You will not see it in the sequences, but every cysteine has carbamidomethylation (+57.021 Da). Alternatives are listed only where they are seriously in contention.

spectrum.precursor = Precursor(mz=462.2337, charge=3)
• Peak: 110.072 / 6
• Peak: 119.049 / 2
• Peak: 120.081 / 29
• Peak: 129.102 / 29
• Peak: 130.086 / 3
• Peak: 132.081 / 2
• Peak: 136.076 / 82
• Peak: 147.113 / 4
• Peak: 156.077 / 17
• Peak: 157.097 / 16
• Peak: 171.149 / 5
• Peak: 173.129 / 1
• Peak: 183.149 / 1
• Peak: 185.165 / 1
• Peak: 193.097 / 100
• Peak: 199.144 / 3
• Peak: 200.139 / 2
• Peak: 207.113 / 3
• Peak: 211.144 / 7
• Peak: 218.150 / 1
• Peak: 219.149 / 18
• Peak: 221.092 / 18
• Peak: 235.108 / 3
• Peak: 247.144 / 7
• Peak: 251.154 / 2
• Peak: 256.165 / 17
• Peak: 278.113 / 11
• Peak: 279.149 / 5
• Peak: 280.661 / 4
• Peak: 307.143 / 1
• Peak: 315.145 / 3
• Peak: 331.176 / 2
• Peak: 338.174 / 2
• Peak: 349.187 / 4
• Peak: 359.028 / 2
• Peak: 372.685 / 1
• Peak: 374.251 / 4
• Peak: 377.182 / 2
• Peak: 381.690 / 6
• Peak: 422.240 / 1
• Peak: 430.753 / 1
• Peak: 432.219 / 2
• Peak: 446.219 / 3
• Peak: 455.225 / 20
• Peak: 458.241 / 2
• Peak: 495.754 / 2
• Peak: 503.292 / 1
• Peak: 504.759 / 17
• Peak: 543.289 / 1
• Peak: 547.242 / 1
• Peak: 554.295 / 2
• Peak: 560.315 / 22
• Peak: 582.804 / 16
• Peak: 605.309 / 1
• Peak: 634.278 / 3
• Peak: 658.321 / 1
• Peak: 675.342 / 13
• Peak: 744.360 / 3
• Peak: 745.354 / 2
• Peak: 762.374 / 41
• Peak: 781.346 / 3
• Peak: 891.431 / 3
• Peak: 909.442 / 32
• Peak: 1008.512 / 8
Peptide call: GYGVVFSN(+0.98)GERAK - high
Share of listed intensity explained: 90%; Cleavages seen: 11 of 12; Protein: Cytochrome P450 2A6 (CYP2A6, P11509); Protein positions: 113-125; Organism: Homo sapiens
Assigned peaks: 147.113 [y1]; 218.150 [y2]; 374.251 [y3]; 503.292 [y4]; 560.315 [y5]; 280.661 [y5²⁺]; 675.342 [y6]; 338.174 [y6²⁺]; 762.374 [y7]; 381.690 [y7²⁺]; 909.442 [y8]; 455.225 [y8²⁺]; 1008.512 [y9]; 504.759 [y9²⁺]; 554.295 [y10²⁺]; 582.804 [y11²⁺]; 221.092 [b2]; 278.113 [b3]; 377.182 [b4]; 129.102 [y1-H2O]; 130.086 [y1-NH3]; 200.139 [y2-H2O]; 543.289 [y5-NH3]; 658.321 [y6-NH3]; 744.360 [y7-H2O]; 745.354 [y7-NH3]; 372.685 [y7-H2O²⁺]; 891.431 [y8-H2O]; 446.219 [y8-H2O²⁺]; 495.754 [y9-H2O²⁺]; 458.241 [b5-H2O]; 605.309 [b6-H2O]; 193.097 [a2]; 349.187 [a4]; 157.097 [GV internal]; 171.149 [VV-CO internal]; 199.144 [VV internal]; 207.113 [FS-CO internal]; 219.149 [VF-CO internal]; 235.108 [FS internal]; 247.144 [VF internal]; 256.165 [GVV internal]; 120.081 [F immonium]; 136.076 [Y immonium]

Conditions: The sample was obtained from Homo sapiens. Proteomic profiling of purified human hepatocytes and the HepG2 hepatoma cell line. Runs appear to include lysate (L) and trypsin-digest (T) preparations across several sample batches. Recorded for this sample: method: Q Exactive, LC-MS/MS. Protease for the digest: trypsin. Fragmented by HCD.